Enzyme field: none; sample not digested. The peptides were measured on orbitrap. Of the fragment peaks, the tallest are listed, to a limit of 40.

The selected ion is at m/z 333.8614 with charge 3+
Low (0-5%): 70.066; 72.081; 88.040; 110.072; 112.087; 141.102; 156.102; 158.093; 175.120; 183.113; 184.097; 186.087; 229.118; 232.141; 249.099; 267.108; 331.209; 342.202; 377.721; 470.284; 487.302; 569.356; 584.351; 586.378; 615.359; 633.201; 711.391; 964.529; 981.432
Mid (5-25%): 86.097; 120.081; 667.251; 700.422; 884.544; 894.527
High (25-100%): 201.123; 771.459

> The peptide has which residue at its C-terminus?
Residue: arginine (R).

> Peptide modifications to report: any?
Modifications to report: none.

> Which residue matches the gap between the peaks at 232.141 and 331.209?
The difference is 99.068, which corresponds to valine (V), residue mass 99.068.

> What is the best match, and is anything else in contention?
1) DLANVRVGR: high

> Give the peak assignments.
175.120 -> y1 +R; 232.141 -> y2 +G; 331.209 -> y3 +V; 586.378 -> y5 +VR; 700.422 -> y6 +N; 771.459 -> y7 +A; 884.544 -> y8 +L; 229.118 -> b2 +DL; 158.093 -> y1-NH3; 470.284 -> y4-NH3; 569.356 -> y5-NH3; 342.202 -> y6-NH3^2; 377.721 -> y7-NH3^2; 88.040 -> a1; 201.123 -> a2; 186.087 -> int(AN); 72.081 -> V immonium; 86.097 -> L/I immonium; 112.087 -> R-NH3 immonium

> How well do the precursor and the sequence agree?
Computed m/z 333.8613, giving +0.2 ppm error.

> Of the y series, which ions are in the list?
y1, y2, y3, y5, y6, y7 and y8.

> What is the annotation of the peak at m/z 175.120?
Peak at m/z 175.120, assigned y1: the last residue (R), charge 1+.